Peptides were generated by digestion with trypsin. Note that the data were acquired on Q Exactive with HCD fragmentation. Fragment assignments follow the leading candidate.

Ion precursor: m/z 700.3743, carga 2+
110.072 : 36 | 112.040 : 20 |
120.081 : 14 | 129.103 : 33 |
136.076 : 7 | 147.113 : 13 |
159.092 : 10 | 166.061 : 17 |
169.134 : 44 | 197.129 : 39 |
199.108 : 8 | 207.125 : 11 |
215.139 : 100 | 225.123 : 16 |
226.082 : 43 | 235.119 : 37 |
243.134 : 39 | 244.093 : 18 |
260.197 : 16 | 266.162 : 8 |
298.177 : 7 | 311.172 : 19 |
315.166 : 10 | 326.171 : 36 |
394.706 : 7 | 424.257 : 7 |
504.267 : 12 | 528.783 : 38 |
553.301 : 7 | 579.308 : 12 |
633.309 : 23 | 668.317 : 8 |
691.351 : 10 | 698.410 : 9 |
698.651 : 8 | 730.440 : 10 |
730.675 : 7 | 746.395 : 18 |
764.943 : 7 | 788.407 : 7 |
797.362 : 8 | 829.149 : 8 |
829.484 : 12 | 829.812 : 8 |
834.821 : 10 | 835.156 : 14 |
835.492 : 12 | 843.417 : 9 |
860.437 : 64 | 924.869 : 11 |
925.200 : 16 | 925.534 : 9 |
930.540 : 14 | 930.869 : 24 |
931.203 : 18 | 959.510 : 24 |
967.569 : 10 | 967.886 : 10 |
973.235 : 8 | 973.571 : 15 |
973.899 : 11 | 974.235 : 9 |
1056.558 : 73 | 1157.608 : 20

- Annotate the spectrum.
  147.113 y1, 260.197 y2, 504.267 y4, 633.309 y5, 746.395 y6, 860.437 y7, 959.510 y8, 1056.558 y9, 528.783 y9^2, 1157.608 y10, 579.308 y10^2, 243.134 b2, 129.103 y1-H2O, 843.417 y7-NH3, 225.123 b2-H2O, 326.171 b3-H2O, 215.139 a2, 169.134 internal PV-CO, 197.129 internal PV, 199.108 internal TP, 298.177 internal TPV, 311.172 internal PVN, 424.257 internal PVNI, 553.301 internal PVNIE

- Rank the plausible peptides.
  EITPVNIEDELK
Assignment confidence: very high, 99%

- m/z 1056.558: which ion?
  m/z 1056.558 = y9; the last 9 residues (PVNIEDELK), charge 1+.

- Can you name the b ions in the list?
  b2.

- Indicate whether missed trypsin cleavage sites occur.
  None were missed.